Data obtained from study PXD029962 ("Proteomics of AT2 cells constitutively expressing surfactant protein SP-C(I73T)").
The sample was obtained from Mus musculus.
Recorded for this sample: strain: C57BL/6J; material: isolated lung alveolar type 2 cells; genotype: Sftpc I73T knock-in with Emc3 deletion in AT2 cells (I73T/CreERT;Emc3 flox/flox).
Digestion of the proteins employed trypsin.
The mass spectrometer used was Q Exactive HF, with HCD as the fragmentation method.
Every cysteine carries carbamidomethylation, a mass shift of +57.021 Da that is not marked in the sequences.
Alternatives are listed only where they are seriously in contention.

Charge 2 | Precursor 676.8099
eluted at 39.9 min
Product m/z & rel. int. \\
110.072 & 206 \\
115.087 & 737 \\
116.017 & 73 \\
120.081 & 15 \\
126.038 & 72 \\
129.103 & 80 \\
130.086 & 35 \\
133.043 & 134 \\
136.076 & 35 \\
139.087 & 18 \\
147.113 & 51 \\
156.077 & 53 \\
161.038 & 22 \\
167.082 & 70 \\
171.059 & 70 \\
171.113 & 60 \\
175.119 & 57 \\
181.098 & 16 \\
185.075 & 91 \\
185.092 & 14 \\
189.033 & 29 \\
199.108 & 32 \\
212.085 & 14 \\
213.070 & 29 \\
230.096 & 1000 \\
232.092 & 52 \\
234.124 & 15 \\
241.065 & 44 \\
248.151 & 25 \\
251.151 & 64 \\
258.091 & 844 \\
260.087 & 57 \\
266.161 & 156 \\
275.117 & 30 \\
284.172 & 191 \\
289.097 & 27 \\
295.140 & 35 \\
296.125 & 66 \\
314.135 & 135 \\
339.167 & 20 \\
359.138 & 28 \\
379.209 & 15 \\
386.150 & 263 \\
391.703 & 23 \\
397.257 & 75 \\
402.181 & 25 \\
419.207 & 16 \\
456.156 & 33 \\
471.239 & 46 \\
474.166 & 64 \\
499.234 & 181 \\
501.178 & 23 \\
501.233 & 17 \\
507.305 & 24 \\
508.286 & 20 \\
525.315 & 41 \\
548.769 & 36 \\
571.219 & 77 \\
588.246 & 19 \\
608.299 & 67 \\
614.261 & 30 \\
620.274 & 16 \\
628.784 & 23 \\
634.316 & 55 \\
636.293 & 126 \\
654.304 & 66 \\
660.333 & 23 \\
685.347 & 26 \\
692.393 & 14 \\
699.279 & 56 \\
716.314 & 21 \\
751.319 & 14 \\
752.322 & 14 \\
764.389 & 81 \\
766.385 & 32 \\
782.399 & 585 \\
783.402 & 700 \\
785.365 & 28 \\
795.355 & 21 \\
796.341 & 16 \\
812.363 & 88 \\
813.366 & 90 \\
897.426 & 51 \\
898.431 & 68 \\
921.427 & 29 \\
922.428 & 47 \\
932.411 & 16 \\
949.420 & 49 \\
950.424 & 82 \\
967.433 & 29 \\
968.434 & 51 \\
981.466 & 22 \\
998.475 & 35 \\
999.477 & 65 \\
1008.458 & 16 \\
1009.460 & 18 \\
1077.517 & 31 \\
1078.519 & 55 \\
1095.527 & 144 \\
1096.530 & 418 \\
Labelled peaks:
230.10 → a2
258.09 → b2
782.40 → y6
386.15 → internal PCQ
110.07 → immonium H
284.17 → y2
499.23 → internal PCQL
266.16 → y2-18
1095.53 → y9
314.14 → internal PTD
133.04 → immonium C(cam)
636.29 → internal PCQLH
129.10 → y1-18
571.22 → b5
397.26 → y3
296.13 → internal PTD-18
474.17 → internal CPTD
699.28 → internal PTDPCQ
147.11 → y1
897.43 → y7
525.32 → y4
998.48 → y8
130.09 → y1-17
1077.52 → y9-18
359.14 → internal CPT
685.35 → y5
402.18 → internal CQL
507.31 → y4-18
391.70 → y6(2+)
501.18 → internal DPCQ
508.29 → y4-17
379.21 → internal QLH
Call: PCPTDPCQLHK
How sure: high
Modifications: only the fixed ones | Formula: C56H89N17O18S2 | Theoretical neutral mass: 1351.6013 Da | Precursor error: +2.9 ppm | Share of listed intensity explained: 52% | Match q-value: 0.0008 | Taxon: Mus musculus | Termini: one end was not made by the enzyme | Order not shown by the fragments: P1-C2